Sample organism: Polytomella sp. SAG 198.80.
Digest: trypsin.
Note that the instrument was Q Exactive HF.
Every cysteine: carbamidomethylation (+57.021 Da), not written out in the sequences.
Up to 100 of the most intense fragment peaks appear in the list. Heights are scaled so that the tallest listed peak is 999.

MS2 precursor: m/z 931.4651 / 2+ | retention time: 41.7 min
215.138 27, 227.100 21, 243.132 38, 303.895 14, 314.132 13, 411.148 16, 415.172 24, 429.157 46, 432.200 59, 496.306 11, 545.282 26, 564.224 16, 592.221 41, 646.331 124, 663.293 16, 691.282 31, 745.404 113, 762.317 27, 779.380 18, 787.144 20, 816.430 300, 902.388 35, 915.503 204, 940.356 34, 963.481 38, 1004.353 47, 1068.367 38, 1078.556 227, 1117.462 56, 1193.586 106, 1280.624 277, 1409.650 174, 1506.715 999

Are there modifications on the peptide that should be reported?
No, there is none to report.

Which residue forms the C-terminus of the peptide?
R (arginine).

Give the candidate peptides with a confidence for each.
ELLPESDYVAVTLPCR
Est. probability: 99%

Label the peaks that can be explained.
1506.715: y13; 816.430: y7; 1280.624: y11; 1078.556: y9; 915.503: y8; 1409.650: y12; 646.331: y5; 745.404: y6; 1193.586: y10; 432.200: y3; 429.157: internal PESD; 592.221: internal PESDY; 243.132: b2; 215.138: a2; 545.282: y4; 415.172: y3-NH3; 227.100: internal PE; 314.132: internal PES

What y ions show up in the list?
y3, y4, y5, y6, y7, y8, y9, y10, y11, y12 and y13.

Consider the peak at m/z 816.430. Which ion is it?
m/z 816.430 is identified as y7, representing the last 7 residues (AVTLPCR), charge 1+.

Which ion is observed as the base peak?
Ion: y13. m/z: 1506.715. Corresponds to the last 13 residues (PESDYVAVTLPCR), charge 1+.

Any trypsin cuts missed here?
None.